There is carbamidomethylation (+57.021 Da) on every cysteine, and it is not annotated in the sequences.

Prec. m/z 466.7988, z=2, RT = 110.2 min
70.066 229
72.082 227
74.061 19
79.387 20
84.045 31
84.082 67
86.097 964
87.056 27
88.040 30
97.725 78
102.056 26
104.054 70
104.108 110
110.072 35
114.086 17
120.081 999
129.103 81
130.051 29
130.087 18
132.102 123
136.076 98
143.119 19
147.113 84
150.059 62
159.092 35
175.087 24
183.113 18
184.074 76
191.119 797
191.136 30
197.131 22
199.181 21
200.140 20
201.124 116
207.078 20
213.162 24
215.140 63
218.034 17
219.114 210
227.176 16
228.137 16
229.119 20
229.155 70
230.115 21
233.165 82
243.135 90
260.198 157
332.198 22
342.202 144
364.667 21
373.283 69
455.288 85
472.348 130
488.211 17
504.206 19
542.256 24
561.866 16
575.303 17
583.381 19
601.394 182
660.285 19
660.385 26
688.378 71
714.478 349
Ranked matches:
- AFLEVLLK [99%]
PTMs: none | Elemental formula: C46H77N9O11 | Cleavages seen: 6 of 7 | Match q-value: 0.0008 | Organism: Nematostella vectensis | Neutral mass: 931.583 Da | Order not shown by the fragments: A1-F2
Fragment annotation: 147.113 -> y1, 260.198 -> y2, 373.283 -> y3, 472.348 -> y4, 601.394 -> y5, 714.478 -> y6, 219.114 -> b2, 332.198 -> b3, 129.103 -> y1-H2O, 130.087 -> y1-NH3, 583.381 -> y5-H2O, 191.119 -> a2, 199.181 -> internal LL-CO, 201.124 -> internal EV-CO, 213.162 -> internal VL, 215.140 -> internal LE-CO, 227.176 -> internal LL, 229.119 -> internal EV, 243.135 -> internal LE, 342.202 -> internal LEV, 455.288 -> internal LEVL, 72.082 -> immonium V, 84.045 -> immonium E-H2O, 84.082 -> immonium K-NH3, 86.097 -> immonium L/I, 102.056 -> immonium E, 120.081 -> immonium F

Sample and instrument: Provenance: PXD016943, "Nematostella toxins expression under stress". Sample origin: Nematostella vectensis. Conditions of this sample: material: whole polyps (3 females pooled); strain: North Carolina population; treatment: control (20 °C, normal conditions). The proteins underwent trypsin digestion. Fragmentation by HCD; spectra measured on Q Exactive.